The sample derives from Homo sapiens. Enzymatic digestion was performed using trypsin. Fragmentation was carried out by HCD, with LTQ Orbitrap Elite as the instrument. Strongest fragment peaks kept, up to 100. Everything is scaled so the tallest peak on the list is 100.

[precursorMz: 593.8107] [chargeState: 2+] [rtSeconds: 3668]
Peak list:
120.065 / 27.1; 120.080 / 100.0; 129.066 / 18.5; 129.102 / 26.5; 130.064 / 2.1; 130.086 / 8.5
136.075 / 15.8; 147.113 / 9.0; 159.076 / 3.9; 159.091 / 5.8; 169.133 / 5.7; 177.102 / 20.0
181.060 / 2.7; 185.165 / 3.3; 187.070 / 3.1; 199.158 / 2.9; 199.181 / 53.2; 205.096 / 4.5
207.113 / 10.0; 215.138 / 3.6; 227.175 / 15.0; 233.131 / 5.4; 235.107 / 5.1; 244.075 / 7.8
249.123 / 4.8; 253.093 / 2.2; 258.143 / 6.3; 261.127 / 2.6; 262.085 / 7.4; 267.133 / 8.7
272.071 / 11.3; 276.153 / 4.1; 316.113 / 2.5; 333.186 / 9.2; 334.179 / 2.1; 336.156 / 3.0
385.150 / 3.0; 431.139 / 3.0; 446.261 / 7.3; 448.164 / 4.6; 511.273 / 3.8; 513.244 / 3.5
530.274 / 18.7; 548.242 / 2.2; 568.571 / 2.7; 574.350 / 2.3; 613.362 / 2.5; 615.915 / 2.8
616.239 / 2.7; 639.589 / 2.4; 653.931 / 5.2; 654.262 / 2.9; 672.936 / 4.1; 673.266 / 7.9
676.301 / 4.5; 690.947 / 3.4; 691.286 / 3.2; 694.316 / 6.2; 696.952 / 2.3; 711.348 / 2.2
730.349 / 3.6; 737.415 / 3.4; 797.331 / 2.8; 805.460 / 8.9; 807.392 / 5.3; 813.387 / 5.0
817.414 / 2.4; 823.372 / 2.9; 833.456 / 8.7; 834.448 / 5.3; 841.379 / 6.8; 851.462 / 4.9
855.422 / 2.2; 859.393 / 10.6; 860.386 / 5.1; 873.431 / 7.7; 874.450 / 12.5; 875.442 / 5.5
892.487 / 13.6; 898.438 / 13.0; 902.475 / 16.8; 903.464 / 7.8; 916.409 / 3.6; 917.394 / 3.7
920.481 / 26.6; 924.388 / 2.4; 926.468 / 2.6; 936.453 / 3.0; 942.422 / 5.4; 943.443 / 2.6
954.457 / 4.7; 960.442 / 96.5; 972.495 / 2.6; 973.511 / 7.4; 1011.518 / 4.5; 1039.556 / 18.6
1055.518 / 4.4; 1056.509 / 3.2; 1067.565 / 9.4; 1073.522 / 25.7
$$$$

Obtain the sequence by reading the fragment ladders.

Precursor m/z = 593.8107, charge = 2+, neutral mass = 1185.607 Da.

y series | from C-terminus | start H2O + H+ (19.018):
y1 120.065: +101.047 = T
y2 267.133: +147.068 = F
y? 730.349: +463.216 = a gap (residues unknown)
y? 859.393: +129.044 = E
y? 960.442: +101.049 = T
y? 1073.522: +113.080 = L/I
Delta mass, final y ion to intact peptide (MH+): 113.09 = L/I

Series: b; read from: N-terminus; start: a proton (1.007):
b2 227.175: +226.168 = maybe L/I + L/I
b? 613.362: +386.187 = a gap (residues unknown)
b? 833.456: +220.094 = possibly G + Y (order not shown)
b? 920.481: +87.025 = S
The gap from the last b ion to the whole peptide (MH+, less water) is 248.12, which corresponds to possibly F + T (order not shown)

The complement of y 730.349 lies 156.09 from b 613.362: R

Partial sequence: LLTER[gap 220.094]SFT. L = Leu or Ile.

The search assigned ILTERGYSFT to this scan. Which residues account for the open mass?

Gap 220.094 -> GY (220.085)
Calculated mass 1185.603 Da; observed 1185.607 Da.

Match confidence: near certain
Marked peaks:
ion	m/z
y1 +T	120.065
y2 +F	267.133
y6	730.349
y7 +E	859.393
y8 +T	960.442
y9 +L	1073.522
b2 +IL	227.175
b5 +TER	613.362
b7 +GY	833.456
b8 +S	920.481
y2-H2O	249.123
y3-H2O	336.156
y7-H2O	841.379
y8-H2O	942.422
y9-H2O	1055.518
y9-NH3	1056.509
b8-H2O	902.475
b8-NH3	903.464
a2	199.181
a7	805.460
a8	892.487
internal SF-CO	207.113
internal LT	215.138
internal SF	235.107
imm(F)	120.080
imm(Y)	136.075